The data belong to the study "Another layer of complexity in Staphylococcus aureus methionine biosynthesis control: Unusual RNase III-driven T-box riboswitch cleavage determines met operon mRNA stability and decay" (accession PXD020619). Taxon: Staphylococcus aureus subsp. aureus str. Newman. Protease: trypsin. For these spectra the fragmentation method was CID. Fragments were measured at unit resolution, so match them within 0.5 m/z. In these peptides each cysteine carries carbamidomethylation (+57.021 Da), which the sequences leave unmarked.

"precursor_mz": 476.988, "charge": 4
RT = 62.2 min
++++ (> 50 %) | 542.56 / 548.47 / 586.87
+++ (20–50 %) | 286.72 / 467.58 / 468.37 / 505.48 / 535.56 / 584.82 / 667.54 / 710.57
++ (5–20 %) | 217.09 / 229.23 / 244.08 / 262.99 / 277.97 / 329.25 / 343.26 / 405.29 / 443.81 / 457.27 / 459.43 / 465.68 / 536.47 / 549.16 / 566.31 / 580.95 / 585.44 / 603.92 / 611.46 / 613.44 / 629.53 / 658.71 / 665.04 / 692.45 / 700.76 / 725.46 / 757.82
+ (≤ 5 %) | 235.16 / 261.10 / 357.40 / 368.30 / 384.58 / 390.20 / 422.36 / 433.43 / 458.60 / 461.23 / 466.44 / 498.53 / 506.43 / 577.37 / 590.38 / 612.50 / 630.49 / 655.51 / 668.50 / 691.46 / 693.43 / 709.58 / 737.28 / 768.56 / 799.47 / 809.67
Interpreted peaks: y3 +GPR (329.25), y4 +K (457.27), y5++ +D (286.72), y9++ (535.56), y10++ +V (584.82), y11++ +C (665.04), y11+++ (443.81), y12+++ +A (467.58), y13+++ +N (505.48), y14+++ +E (548.47), y15+++ +D (586.87), b2 +FD (262.99), b5 +ENA (577.37), b6 +C (737.28), b11++ (667.54), a2 (235.16), a5 (549.16)
Rank 1: FDENACVIIRDDKGPR
Estimated probability: 99%
Theoretical neutral mass: 1903.9210 Da; Intensity explained: 52%; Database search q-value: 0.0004; Neutral mass: 1903.923 Da